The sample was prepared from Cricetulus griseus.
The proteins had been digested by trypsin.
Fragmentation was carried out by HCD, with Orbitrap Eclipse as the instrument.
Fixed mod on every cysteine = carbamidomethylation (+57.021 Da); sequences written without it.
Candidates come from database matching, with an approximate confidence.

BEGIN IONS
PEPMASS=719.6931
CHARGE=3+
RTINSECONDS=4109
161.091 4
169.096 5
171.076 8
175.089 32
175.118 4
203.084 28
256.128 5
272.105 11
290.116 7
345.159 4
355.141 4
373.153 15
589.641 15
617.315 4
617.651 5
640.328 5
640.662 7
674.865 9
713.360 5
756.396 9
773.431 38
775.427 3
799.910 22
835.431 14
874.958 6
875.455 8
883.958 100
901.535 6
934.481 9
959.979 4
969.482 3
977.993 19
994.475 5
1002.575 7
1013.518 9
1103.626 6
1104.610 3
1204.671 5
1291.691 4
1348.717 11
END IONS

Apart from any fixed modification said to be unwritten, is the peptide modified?
No, nothing to report.

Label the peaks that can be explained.
169.096 internal-PA, 175.089 a2, 175.118 y1, 203.084 b2, 256.128 internal-PAS, 272.105 b3-18, 290.116 b3, 373.153 b4-18, 674.865 y13^2+, 756.396 y14^2+, 773.431 y7, 799.910 y15^2+, 835.431 y16^2+, 874.958 y17-18^2+, 875.455 y17-18^2+ 13C, 883.958 y17^2+, 901.535 y8, 934.481 y18^2+, 969.482 y19-17^2+, 977.993 y19^2+, 1002.575 y9, 1013.518 y20^2+, 1103.626 y10, 1204.671 y11, 1291.691 y12, 1348.717 y13

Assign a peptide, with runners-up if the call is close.
1. MASTPASYGSTTTKPMGLLSR [near certain, 99%]

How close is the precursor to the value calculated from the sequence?
The deviation from the calculated m/z of 719.6941 is -1.4 ppm.

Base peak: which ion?
Identity of m/z 883.958: y17^2+ - the last 17 residues (PASYGSTTTKPMGLLSR), charge 2+.

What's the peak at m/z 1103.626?
The m/z 1103.626 peak is y10, meaning the last 10 residues (TTKPMGLLSR), charge 1+.